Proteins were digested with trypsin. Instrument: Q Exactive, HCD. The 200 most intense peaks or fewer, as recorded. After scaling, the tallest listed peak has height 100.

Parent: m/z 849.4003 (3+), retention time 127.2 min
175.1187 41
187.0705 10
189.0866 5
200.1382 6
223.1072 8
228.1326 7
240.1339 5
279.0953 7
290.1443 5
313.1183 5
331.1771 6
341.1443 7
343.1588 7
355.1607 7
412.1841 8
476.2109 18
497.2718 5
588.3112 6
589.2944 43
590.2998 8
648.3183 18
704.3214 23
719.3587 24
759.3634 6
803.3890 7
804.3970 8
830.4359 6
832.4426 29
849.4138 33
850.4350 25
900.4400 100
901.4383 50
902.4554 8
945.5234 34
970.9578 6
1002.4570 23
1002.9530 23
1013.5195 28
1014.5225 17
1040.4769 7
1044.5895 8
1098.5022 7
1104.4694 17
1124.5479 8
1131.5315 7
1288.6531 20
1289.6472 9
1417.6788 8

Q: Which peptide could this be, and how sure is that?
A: ADVGSIGGTM(ox)SHEFQLPVDIGEDR (99%)

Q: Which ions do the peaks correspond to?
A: y1 (175.1187); y2 (290.1443); y4 (476.2109); y5 (589.2944); y6 (704.3214); y7 (803.3890); y8 (900.4400); y9 (1013.5195); y11 (1288.6531); y12 (1417.6788); y18 2+ (1002.4570); b2 (187.0705); b4 (343.1588); y10-NH3 (1124.5479); b5-H2O (412.1841); internal IGG (228.1326); y5 13C (590.2998); y8 13C (901.4383); y18 2+ 13C (1002.9530); y9 13C (1014.5225); y11 13C (1289.6472)

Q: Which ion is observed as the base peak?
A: Assignment for m/z 900.4400: y8, i.e. the last 8 residues (PVDIGEDR), charge 1+.

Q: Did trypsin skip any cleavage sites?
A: Missed sites: 0.